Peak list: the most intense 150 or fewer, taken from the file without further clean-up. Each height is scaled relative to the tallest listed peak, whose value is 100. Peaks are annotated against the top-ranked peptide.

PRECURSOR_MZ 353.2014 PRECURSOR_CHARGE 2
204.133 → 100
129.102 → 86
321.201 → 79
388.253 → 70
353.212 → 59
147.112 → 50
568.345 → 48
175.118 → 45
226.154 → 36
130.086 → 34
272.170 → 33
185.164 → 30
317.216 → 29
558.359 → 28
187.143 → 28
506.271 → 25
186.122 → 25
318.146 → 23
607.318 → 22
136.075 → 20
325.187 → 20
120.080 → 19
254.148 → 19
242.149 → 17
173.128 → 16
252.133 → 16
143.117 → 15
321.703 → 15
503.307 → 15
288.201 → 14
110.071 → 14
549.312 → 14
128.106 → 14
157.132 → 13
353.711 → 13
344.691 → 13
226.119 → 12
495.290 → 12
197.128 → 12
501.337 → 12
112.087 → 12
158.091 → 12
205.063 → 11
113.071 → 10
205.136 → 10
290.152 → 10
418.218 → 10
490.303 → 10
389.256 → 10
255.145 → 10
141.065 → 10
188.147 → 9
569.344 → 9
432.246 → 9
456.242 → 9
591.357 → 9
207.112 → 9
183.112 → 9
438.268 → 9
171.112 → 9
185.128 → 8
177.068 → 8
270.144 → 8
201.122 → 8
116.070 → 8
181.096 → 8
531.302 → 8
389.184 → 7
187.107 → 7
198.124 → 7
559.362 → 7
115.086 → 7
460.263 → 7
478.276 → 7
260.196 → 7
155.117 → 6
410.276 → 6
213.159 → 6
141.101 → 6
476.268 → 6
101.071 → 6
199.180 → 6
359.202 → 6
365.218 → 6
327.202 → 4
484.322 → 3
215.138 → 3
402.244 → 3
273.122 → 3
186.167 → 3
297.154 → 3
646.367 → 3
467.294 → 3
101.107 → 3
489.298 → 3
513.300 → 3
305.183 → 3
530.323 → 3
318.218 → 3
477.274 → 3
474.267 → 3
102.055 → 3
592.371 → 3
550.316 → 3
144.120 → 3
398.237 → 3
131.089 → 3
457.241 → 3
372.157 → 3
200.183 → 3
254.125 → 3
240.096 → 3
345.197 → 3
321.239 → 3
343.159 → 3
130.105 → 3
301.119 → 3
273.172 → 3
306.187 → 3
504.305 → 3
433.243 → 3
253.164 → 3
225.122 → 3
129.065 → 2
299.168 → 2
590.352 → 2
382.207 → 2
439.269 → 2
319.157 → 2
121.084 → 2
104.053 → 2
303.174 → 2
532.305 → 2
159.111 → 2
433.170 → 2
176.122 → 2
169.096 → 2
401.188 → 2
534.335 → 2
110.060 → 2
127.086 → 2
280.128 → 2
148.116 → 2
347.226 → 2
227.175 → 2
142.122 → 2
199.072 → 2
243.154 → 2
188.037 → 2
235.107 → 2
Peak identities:
* 147.112 = y1
* 204.133 = y2
* 317.216 = y3
* 388.253 = y4
* 501.337 = y5
* 558.359 = y6
* 205.063 = b2
* 318.146 = b3
* 389.184 = b4
* 129.102 = y1-H2O
* 130.086 = y1-NH3
* 186.122 = y2-H2O
* 187.107 = y2-NH3
* 141.065 = b2-CH4SO
* 254.148 = b3-CH4SO
* 325.187 = b4-CH4SO
* 438.268 = b5-CH4SO
* 495.290 = b6-CH4SO
* 177.068 = a2
* 290.152 = a3
* 321.201 = parent-CH4SO++
* 344.691 = parent-NH3++
* 242.149 = internal GIA
* 101.107 = immonium K
* 104.053 = immonium M
* 130.105 = y1-H2O isotope
* 131.089 = y1-NH3 isotope
* 148.116 = y1 isotope
* 205.136 = y2 isotope
* 243.154 = internal GIA isotope
* 318.218 = y3 isotope
* 321.703 = parent-CH4SO++ isotope
* 389.256 = y4 isotope
* 439.269 = b5-CH4SO isotope
* 559.362 = y6 isotope
Top candidate: M[+15.9949]GIAIGK
Probability correct: 0.85
Alternatives: M[+15.9949]GIALGK (0.15)
The sequence fits with Ile and with Leu.
Chemical formula: C30H56N8O9S; Monoisotopic mass: 704.3891 Da; Explained intensity: 44%; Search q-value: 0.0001; Residues whose order the peaks leave open: none

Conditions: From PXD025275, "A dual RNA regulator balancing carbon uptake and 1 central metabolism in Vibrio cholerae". The sample material stems from Vibrio cholerae O1 biovar El Tor str. N16961. The sample: material: cell lysate immunoprecipitate; genotype: wild type with SPA-tagged vcdP over-expression plasmid; treatment: anti-FLAG pull-down; medium: LB; time: mid-log phase. enzyme=trypsin. Instrument: Q Exactive Plus (fragmentation by HCD).